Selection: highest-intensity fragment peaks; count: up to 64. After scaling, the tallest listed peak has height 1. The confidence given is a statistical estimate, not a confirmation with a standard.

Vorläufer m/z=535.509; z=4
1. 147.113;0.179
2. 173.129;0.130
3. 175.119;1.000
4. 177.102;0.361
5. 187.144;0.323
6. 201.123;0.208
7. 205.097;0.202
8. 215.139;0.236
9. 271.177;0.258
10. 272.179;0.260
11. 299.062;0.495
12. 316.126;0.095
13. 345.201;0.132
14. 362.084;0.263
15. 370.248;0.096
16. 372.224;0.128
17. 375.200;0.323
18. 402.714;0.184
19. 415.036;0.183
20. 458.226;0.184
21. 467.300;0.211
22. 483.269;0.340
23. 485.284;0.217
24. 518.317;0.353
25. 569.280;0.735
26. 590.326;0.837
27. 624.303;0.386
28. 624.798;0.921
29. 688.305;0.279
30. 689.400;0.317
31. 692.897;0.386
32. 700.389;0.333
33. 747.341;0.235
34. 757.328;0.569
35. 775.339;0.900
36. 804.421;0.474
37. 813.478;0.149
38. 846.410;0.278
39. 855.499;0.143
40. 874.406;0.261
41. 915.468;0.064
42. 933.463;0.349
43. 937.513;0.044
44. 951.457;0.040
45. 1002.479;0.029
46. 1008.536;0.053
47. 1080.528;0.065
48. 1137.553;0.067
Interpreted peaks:
y1: 175.119
int GF-CO: 177.102
int GF: 205.097
y6++: 345.201
y3: 375.200
y7++: 402.714
y8-H2O++: 458.226
y4-H2O: 485.284
y10++: 569.280
y5: 590.326
y11-H2O++: 624.303
y11-NH3++: 624.798
b6: 688.305
y6: 689.400
a7: 747.341
b7-H2O: 757.328
b7: 775.339
y7: 804.421
a8: 846.410
b8: 874.406
y8: 933.463
y9: 1080.528
y10: 1137.553
Ranked matches:
1) MDRDLGSVQGFEDVSKAER	0.99
PTMs: none; Formula: C88H143N27O33S; Backbone bonds with an ion: 11 of 18; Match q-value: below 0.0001; Taxon: Mus musculus; Measured neutral mass: 2138.007 Da

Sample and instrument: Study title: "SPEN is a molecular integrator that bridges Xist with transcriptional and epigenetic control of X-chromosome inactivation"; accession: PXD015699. Species sampled: Mus musculus. Sample details: material: nuclear extract; extract: GFP-trap immunoprecipitate. For digestion, trypsin was used. These are HCD spectra acquired on Q Exactive HF-X.